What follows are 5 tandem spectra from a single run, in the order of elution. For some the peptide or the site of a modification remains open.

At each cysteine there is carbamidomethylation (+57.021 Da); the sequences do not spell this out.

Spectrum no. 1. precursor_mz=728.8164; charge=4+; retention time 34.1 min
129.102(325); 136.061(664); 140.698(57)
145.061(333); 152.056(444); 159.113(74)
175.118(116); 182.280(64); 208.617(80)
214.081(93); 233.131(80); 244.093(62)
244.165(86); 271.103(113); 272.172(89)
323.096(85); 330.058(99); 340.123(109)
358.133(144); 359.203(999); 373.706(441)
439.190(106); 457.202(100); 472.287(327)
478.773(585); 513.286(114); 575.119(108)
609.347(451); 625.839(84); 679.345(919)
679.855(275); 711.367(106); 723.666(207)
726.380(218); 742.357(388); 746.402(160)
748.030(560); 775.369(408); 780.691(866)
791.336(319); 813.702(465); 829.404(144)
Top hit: SGSGSVGNGSSRYS[+79.9663]PSQNS[+79.9663]PIHHIPSR
Chance of being right: 0.35
Not ruled out: SGS[+79.9663]GSVGNGSSRYSPSQNS[+79.9663]PIHHIPSR (confidence 0.15); SGSGS[+79.9663]VGNGSSRYSPSQNS[+79.9663]PIHHIPSR (confidence 0.10); SGSGSVGNGSS[+79.9663]RYSPSQNS[+79.9663]PIHHIPSR (confidence 0.10)
The fragments leave the site open.
Labelled peaks (best match): 359.203 y3, 478.773 y8^2, 609.347 y5, 373.706 y6^2, 775.369 y13^2, 145.061 b2, 472.287 y4, 726.380 y13-H3PO4^2, 746.402 y6, 358.133 b5-H2O, 175.118 y1, 513.286 y9-H3PO4^2, 271.103 b4-H2O, 457.202 b6-H2O, 214.081 b3-H2O

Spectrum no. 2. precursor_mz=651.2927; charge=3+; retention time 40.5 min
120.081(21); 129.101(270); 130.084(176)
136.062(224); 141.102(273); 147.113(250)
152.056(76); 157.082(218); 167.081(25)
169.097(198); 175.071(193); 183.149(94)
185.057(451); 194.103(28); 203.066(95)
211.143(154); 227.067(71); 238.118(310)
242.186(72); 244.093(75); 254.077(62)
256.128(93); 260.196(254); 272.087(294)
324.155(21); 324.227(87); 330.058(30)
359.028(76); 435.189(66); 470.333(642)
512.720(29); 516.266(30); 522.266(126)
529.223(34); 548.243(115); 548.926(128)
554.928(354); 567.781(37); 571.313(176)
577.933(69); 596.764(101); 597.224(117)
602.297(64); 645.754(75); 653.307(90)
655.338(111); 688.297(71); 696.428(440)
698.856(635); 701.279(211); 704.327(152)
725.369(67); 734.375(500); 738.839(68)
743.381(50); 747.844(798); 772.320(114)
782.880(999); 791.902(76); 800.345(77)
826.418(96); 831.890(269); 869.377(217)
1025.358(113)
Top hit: DSSPASGTDRDS[+79.9663]PEPLLK
Chance of being right: 0.98
Chemical formula: C77H127N22O35P | Theoretical neutral mass: 1950.8572 Da | Intensity explained: 64% | Protein's organism: Homo sapiens | Stretches of unproven order: D1-S2, P4-A5, G7-D9, R10-S12, P13-E14, P15-L16
Labelled peaks: 747.844 y13^2, 470.333 y4, 698.856 y13-H3PO4^2, 734.375 y14-H3PO4^2, 185.057 b2-H2O, 696.428 y6, 554.928 y15^3, 238.118 internal-SPA-H2O, 272.087 b3-H2O, 141.102 internal-PA-CO, 129.101 y1-H2O, 831.890 y15^2, 260.196 y2, 147.113 y1, 169.097 internal-PA, 175.071 a2, 130.084 y1-NH3, 211.143 internal-PL, 704.327 y12^2, 655.338 y12-H3PO4^2, 826.418 y16-H3PO4^2, 203.066 b2, 183.149 internal-PL-CO, 256.128 internal-SPA, 324.227 internal-PLL, 242.186 y2-H2O, 738.839 y13-H2O^2, 567.781 y9^2, 529.223 internal-PASGTD, 324.155 internal-PEP

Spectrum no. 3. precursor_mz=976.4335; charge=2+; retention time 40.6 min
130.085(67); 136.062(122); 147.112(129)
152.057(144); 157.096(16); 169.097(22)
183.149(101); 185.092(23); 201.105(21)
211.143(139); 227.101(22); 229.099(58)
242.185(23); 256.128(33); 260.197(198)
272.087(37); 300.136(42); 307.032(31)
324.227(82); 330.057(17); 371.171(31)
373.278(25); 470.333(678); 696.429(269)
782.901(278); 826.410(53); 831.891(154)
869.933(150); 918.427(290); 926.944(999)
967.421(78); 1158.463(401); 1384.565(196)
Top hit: DSSPASGTDRDS[+79.9663]PEPLLK
Chance of being right: 0.80
Labelled peaks: 470.333 y4, 1158.463 b12-H3PO4, 782.901 y15-H3PO4^2, 696.429 y6, 260.197 y2, 1384.565 b14-H3PO4, 831.891 y15^2, 869.933 y17-H3PO4^2, 211.143 internal-PL, 147.112 y1, 183.149 internal-PL-CO, 324.227 internal-PLL, 967.421 precursor-H2O^2, 130.085 y1-NH3, 826.410 y16-H3PO4^2, 272.087 b3-H2O, 256.128 internal-SPA, 373.278 y3, 242.185 y2-H2O, 185.092 internal-SP, 169.097 internal-PA, 227.101 internal-PE, 157.096 internal-SP-CO

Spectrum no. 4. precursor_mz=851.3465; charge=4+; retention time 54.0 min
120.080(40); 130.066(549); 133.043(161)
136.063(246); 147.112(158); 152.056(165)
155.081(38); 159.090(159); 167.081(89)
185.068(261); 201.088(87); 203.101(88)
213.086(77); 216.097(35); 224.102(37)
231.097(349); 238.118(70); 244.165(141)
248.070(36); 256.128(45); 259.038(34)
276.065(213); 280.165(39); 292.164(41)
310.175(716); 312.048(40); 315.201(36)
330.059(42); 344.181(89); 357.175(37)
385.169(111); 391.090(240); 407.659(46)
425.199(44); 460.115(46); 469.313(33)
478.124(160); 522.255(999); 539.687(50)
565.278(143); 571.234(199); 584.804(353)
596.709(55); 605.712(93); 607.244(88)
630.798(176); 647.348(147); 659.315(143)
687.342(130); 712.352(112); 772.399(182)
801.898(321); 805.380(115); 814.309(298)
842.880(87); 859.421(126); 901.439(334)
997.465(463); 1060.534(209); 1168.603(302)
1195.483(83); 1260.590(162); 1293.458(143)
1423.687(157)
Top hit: CDDSPRT[+79.9663]PSNTPSAEADWS[+79.9663]PGLELHPDYK
Chance of being right: 0.55
Not ruled out: CDDS[+79.9663]PRTPSNTPSAEADWS[+79.9663]PGLELHPDYK (confidence 0.40)
The fragments leave the site open.
Protein's organism: Homo sapiens
Labelled peaks (best match): 522.255 y4, 310.175 y2, 997.465 y18-H3PO4^2, 584.804 y10^2, 901.439 y7, 1168.603 y10, 814.309 b7-H3PO4, 391.090 b3, 276.065 b2, 571.234 internal-PSAEAD, 772.399 y6, 133.043 a1, 478.124 b4, 159.090 imm(W), 147.112 y1, 1423.687 y12-H3PO4, 647.348 internal-PGLELH, 659.315 y5, 1293.458 b11-H2O, 805.380 y14-H3PO4^2, 712.352 y12-H3PO4^2, 385.169 internal-PSAE, 605.712 b10^2, 607.244 b11-H3PO4^2, 201.088 internal-AE, 213.086 internal-PD, 238.118 internal-PSA-H2O, 596.709 b10-H2O^2, 539.687 b9-H2O^2, 460.115 b4-H2O, 407.659 b7-H3PO4^2, 256.128 internal-PSA, 425.199 y3, 292.164 y2-H2O, 155.081 internal-PG, 357.175 internal-TPSA, 248.070 a2, 216.097 internal-NT

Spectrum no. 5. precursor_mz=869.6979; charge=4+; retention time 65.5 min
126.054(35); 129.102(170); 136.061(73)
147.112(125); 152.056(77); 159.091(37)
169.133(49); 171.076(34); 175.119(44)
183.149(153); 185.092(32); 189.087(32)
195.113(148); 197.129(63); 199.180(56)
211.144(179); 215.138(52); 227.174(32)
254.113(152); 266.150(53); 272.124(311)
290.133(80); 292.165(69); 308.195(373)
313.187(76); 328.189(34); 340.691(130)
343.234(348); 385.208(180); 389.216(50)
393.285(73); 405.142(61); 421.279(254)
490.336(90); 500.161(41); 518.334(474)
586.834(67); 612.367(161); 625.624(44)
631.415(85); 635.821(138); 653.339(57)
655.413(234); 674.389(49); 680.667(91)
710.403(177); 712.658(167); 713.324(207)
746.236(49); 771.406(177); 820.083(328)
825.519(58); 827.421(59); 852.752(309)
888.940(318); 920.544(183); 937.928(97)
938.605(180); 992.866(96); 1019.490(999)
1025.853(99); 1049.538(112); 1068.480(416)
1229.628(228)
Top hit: TSTLPPLPLPPLLPGDDDMDS[+79.9663]PKETLPSKPVK
Chance of being right: 0.85
Chemical formula: C153H252N35O52PS | Theoretical neutral mass: 3474.7609 Da | Intensity explained: 67% | Protein's organism: Homo sapiens | Stretches of unproven order: T1-S2, L4-L7, P8-L9, P10-L13, P14-S21, P22-L26, P27-K29, P30-V31
Labelled peaks: 1019.490 y19-H3PO4^2, 518.334 internal-PPLPL, 1068.480 y19^2, 308.195 internal-LPP, 343.234 y3, 272.124 b3-H2O, 852.752 y23^3, 421.279 internal-LPPL, 655.413 y6, 1229.628 y23-H3PO4^2, 920.544 b9, 385.208 b4-H2O, 211.144 internal-LP, 710.403 b7, 129.102 y1-H2O, 712.658 y19^3, 612.367 y11^2, 183.149 internal-LP-CO, 195.113 internal-PP, 147.112 y1, 631.415 internal-PLPPLL, 290.133 b3, 313.187 internal-PSK, 197.129 internal-PV, 827.421 y15-H3PO4^2, 199.180 internal-LL-CO, 215.138 internal-TL, 169.133 internal-PV-CO, 500.161 internal-PGDDD, 171.076 b2-H2O, 227.174 internal-LL, 189.087 b2, 185.092 internal-PS

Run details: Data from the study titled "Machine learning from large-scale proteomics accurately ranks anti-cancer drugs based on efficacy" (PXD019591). The sample is from Homo sapiens. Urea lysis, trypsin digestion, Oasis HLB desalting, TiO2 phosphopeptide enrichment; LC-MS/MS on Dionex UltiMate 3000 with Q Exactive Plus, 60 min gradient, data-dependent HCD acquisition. Experimental condition: material: cancer cell line. Protein digestion was performed with trypsin. Mass spectrometer used: Q Exactive Plus.